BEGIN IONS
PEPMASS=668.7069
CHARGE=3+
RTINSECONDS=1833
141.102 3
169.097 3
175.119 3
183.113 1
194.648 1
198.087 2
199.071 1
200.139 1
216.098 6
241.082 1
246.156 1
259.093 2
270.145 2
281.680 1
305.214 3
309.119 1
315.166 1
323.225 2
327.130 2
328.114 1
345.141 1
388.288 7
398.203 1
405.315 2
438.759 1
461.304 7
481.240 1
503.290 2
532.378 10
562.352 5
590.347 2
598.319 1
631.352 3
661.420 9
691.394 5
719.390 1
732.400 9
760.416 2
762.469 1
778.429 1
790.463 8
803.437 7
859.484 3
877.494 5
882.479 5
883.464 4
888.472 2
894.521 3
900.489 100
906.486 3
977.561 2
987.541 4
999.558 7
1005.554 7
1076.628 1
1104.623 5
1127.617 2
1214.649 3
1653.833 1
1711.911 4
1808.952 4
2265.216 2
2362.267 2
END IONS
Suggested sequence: VK(tmtpro)EESQVPATQTVQR
ID confidence: 0.99
PTMs: a TMTpro tag on K2; Precursor error: +0.8 ppm; Cleavages seen: 11 of 14; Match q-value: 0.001; Taxon: Rattus norvegicus; Observed mass: 2003.099 Da; Residues the ladder does not order: V1-K2, T12-Q14
Interpreted peaks: 175.119 [y(1)], 503.290 [y(4)], 631.352 [y(5)], 732.400 [y(6)], 803.437 [y(7)], 900.489 [y(8)], 999.558 [y(9)], 1127.617 [y(10)], 1214.649 [y(11)], 532.378 [b(2)], 661.420 [b(3)], 790.463 [b(4)], 877.494 [b(5)], 1005.554 [b(6)], 1104.623 [b(7)], 882.479 [y(8)-18], 883.464 [y(8)-17], 859.484 [b(5)-18], 987.541 [b(6)-18], 762.469 [a(4)], 977.561 [a(6)], 1076.628 [a(7)], 141.102 [internal PA-28], 169.097 [internal PA], 198.087 [internal SQ-18], 216.098 [internal SQ], 241.082 [internal EE-18], 259.093 [internal EE], 270.145 [internal PAT], 315.166 [internal SQV], 327.130 [internal ESQ-18], 345.141 [internal ESQ], 398.203 [internal PATQ], 562.352 [internal K(tmtpro)E], 598.319 [internal PATQTV], 691.394 [internal K(tmtpro)EE], 778.429 [internal K(tmtpro)EES], 305.214 [intact tag]

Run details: Species of origin: Rattus norvegicus. Sample details: material: hippocampus; time: young adult (8 weeks old at start); tmt mix: ethanol gavage and water gavage rats; fraction: 12. Protein digestion was performed with trypsin. Acquisition was done on Q Exactive HF.